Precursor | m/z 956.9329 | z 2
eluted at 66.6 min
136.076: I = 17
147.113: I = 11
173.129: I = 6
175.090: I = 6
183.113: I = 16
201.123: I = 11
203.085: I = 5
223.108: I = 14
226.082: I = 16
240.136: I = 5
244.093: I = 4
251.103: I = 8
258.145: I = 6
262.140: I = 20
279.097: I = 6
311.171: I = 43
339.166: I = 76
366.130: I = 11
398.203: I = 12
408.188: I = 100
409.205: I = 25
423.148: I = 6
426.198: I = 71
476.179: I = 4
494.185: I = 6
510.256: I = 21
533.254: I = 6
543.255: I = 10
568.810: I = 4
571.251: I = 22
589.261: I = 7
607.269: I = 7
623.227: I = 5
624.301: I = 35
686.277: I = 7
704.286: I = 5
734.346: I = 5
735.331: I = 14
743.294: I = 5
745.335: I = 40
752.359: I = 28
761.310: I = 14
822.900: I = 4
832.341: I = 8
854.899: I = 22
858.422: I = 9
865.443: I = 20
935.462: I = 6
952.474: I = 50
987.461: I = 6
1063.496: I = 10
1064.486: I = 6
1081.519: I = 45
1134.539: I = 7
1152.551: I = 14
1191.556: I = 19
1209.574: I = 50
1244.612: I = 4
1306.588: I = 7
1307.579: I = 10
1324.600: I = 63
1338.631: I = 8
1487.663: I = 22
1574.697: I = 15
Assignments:
147.113	y1 +K
262.140	y2 +D
409.205	y3 +F
510.256	y4 +T
624.301	y5 +N
752.359	y6 +Q
865.443	y7 +L
952.474	y8 +S
1081.519	y9 +E
1152.551	y10 +A
1209.574	y11 +G
1324.600	y12 +D
1487.663	y13 +Y
1574.697	y14 +S
226.082	b3 +AN(-17.03)G
339.166	b4 +L
426.198	b5 +S
589.261	b6 +Y
704.286	b7 +D
761.310	b8 +G
832.341	b9 +A
607.269	y5-NH3
734.346	y6-H2O
735.331	y6-NH3
1063.496	y9-H2O
1064.486	y9-NH3
1134.539	y10-H2O
1191.556	y11-H2O
1306.588	y12-H2O
1307.579	y12-NH3
408.188	b5-H2O
571.251	b6-H2O
686.277	b7-H2O
743.294	b8-H2O
311.171	a4
398.203	a5
173.129	internal-LS-CO
183.113	internal-LS-H2O
201.123	internal-LS
223.108	internal-SY-CO
240.136	internal-GLS-H2O
244.093	internal-DGA
251.103	internal-SY
258.145	internal-GLS
279.097	internal-YD
366.130	internal-SYD
423.148	internal-SYDG
136.076	Imm-Y
Possible peptides:
- AN(-17.03)GLSYDGAESLQNTFDK | 70%

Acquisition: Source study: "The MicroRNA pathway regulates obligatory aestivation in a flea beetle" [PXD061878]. The sample was sourced from Psylliodes chrysocephalus. The sample: material: whole body, adult females (pool of 4). The peptides result from digestion with trypsin. Mass spectrometer: Q Exactive. Fragmentation method: HCD.